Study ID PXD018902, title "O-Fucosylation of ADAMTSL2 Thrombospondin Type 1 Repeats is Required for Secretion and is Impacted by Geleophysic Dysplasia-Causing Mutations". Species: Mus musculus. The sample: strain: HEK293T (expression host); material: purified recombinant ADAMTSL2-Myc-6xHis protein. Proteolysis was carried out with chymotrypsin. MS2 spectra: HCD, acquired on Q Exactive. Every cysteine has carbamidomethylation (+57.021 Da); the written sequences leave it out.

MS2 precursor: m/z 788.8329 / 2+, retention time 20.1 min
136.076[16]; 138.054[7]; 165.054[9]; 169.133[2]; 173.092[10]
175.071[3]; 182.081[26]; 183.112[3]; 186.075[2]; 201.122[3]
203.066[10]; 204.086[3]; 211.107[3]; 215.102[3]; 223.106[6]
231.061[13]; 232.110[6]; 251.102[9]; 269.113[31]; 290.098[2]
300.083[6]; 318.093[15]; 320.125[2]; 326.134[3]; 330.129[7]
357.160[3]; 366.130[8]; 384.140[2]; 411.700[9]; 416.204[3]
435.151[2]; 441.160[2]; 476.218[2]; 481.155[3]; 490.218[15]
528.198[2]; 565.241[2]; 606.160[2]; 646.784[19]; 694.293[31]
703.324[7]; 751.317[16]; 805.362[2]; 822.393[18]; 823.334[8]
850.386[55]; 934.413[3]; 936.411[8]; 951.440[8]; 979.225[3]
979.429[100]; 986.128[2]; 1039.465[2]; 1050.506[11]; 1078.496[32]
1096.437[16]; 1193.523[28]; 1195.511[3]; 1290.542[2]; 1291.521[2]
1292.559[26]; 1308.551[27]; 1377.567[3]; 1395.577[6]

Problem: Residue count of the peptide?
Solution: It contains 13 residues.

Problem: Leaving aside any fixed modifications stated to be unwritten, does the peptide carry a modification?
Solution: No, nothing to report.

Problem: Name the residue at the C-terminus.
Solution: Y, that is, tyrosine.

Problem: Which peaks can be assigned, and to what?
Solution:
| m/z | ion |
|---|---|
| 182.081 | y1 +Y |
| 269.113 | y2 +S |
| 384.140 | y3 +D |
| 416.204 | b3 +CVR |
| 694.293 | b5 +YD |
| 751.317 | b6 +G |
| 850.386 | b7 +V |
| 979.429 | b8 +E |
| 490.218 | b8++ |
| 1078.496 | b9 +V |
| 1193.523 | b10 +D |
| 1308.551 | b11 +D |
| 1395.577 | b12 +S |
| 251.102 | y2-H2O |
| 366.130 | y3-H2O |
| 481.155 | y4-H2O |
| 1290.542 | b11-H2O |
| 1291.521 | b11-NH3 |
| 1377.567 | b12-H2O |
| 232.110 | a2 |
| 822.393 | a7 |
| 951.440 | a8 |
| 1050.506 | a9 |
| 175.071 | int(DS-CO) |
| 203.066 | int(DS) |
| 215.102 | int(VD) |
| 231.061 | int(DD) |
| 300.083 | int(DDS-H2O) |
| 318.093 | int(DDS) |
| 330.129 | int(VDD) |
| 136.076 | imm(Y) |

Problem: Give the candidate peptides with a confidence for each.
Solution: CVRYDGVEVDDSY
Est. probability: 99%